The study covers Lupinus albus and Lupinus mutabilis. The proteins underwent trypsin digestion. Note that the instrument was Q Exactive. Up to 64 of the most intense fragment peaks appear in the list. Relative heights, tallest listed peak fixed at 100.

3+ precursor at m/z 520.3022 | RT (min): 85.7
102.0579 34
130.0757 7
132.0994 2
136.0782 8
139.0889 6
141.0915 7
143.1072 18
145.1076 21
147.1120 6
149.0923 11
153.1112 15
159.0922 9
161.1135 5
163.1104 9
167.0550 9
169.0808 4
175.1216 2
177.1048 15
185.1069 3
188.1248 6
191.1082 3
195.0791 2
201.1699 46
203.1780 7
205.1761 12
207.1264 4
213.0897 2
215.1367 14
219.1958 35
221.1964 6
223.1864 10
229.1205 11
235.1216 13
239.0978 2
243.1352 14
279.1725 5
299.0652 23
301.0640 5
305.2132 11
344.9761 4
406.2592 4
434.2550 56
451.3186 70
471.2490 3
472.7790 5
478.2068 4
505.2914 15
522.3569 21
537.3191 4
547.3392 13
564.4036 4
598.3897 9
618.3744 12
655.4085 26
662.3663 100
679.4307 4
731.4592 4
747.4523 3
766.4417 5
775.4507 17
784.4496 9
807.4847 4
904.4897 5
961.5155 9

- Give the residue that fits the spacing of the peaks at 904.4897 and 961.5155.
  The spacing comes out at 57.0258. That corresponds to glycine (G), residue mass 57.0215.

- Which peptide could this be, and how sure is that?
  [iTRAQ8plex]-EIDIEGFK[iTRAQ8plex]
Confidence: near certain

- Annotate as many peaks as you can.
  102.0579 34 ?
130.0757 7 ?
132.0994 2 ?
136.0782 8 ?
139.0889 6 ?
141.0915 7 ?
143.1072 18 ?
145.1076 21 ?
147.1120 6 ?
149.0923 11 ?
153.1112 15 ?
159.0922 9 ?
161.1135 5 ?
163.1104 9 ?
167.0550 9 ?
169.0808 4 ?
175.1216 2 ?
177.1048 15 ?
185.1069 3 ?
188.1248 6 ?
191.1082 3 ?
195.0791 2 ?
201.1699 46 ?
203.1780 7 ?
205.1761 12 ?
207.1264 4 ?
213.0897 2 ?
215.1367 14 ?
219.1958 35 ?
221.1964 6 ?
223.1864 10 ?
229.1205 11 ?
235.1216 13 ?
239.0978 2 ?
243.1352 14 ?
279.1725 5 ?
299.0652 23 ?
301.0640 5 ?
305.2132 11 intact tag
344.9761 4 ?
406.2592 4 a1
434.2550 56 b1
451.3186 70 y1
471.2490 3 ?
472.7790 5 ?
478.2068 4 ?
505.2914 15 ?
522.3569 21 ?
537.3191 4 ?
547.3392 13 b2
564.4036 4 ?
598.3897 9 y2
618.3744 12 ?
655.4085 26 y3
662.3663 100 b3
679.4307 4 ?
731.4592 4 ?
747.4523 3 a4
766.4417 5 y4-H2O
775.4507 17 b4
784.4496 9 y4
807.4847 4 ?
904.4897 5 b5
961.5155 9 b6

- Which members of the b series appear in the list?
  b1, b2, b3, b4, b5 and b6.

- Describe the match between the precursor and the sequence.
  Theoretical m/z = 520.3027, thus error = -1.0 ppm.

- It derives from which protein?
  NADH:ubiquinone reductase (non-electrogenic) (LLUT_LOCUS4979, A0AAV1W398, Lupinus luteus), residues 37 to 44.